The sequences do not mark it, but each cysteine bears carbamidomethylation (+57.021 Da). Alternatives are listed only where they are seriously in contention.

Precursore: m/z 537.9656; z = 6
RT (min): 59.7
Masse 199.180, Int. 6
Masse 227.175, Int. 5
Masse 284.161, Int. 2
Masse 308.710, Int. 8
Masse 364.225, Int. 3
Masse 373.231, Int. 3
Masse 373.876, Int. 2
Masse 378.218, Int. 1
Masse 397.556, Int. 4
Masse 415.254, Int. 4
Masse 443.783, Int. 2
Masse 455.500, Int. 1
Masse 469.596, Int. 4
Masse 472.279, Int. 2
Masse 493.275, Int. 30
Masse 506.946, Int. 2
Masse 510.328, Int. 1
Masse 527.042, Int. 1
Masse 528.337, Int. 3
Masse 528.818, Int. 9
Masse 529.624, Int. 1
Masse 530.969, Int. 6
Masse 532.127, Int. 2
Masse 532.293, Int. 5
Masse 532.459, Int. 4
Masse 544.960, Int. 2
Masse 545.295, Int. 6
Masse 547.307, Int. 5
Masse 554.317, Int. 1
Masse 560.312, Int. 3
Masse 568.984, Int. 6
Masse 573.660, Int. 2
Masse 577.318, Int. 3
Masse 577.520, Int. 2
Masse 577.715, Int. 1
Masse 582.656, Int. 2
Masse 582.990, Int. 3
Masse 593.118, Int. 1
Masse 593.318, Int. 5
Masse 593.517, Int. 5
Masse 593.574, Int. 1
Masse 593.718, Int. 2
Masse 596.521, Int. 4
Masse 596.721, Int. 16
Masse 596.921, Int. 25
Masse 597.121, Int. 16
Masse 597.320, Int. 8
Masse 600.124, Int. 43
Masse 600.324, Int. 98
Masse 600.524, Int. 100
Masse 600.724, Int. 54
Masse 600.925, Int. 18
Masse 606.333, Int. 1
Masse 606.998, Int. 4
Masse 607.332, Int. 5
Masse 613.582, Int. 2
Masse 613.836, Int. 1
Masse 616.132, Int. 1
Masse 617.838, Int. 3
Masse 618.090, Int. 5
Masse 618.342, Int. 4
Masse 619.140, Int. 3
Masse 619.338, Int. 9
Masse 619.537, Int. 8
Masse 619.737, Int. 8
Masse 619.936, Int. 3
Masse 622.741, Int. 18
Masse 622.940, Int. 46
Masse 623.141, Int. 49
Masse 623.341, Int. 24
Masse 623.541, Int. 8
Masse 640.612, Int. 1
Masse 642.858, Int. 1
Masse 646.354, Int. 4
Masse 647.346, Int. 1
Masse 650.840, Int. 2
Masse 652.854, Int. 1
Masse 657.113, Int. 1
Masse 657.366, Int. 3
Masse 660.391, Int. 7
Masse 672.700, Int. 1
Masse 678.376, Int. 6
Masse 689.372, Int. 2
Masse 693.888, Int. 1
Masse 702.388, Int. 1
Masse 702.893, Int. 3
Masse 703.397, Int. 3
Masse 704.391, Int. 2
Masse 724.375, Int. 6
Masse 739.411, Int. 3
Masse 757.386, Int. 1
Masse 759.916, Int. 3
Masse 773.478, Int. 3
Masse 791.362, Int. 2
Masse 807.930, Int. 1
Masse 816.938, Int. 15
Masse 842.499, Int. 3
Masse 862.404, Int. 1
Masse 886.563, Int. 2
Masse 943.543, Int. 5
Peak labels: y5 2+ = 308.71, y6 2+ +E = 373.23, y12 3+ = 469.60, y13 2+ +A = 739.41, y13 3+ = 493.28, y14 3+ +L = 530.97, y15 3+ +N = 568.98, y16 3+ +N = 607.00, y18 3+ +TI = 678.38, b2 +II = 227.18, b7 2+ = 378.22, b10 2+ +VQH = 560.31, b10 3+ = 373.88, b11 3+ +A = 397.56, b12 2+ +T = 646.35, b13 2+ +I = 702.89, b14 2+ +N = 759.92, b14 3+ = 506.95, b15 2+ +N = 816.94, b15 3+ = 544.96, b16 3+ +L = 582.66, b17 3+ +A = 606.33, y6-H2O 2+ = 364.23, b13-H2O 2+ = 693.89, b15-H2O 2+ = 807.93, a2 = 199.18, b16 3+ isotope = 582.99, y16 3+ isotope = 607.33, b13 2+ isotope = 703.40
First choice: IIDKEGVVQHATINNLAFGRSVDETKRVL - 0.90
Share of listed intensity explained: 17%
Precursor neutral mass: 3221.750 Da
Order taken from the database: D3-V7, V8-H10, F18-D23, T25-L29

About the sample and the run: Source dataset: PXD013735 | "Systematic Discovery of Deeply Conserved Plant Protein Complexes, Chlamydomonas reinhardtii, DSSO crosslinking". Origin (species): Chlamydomonas reinhardtii. Sample details: run type: fraction series; strain: UTEX 90; material: whole-cell native extract; treatment: DSSO crosslinking (0.5 mM, 1 hour); extract: size exclusion chromatography fraction of native extract; fraction: SEC fraction 19. Digestion: chymotrypsin. MS2 spectra: CID, acquired on Orbitrap Fusion Lumos.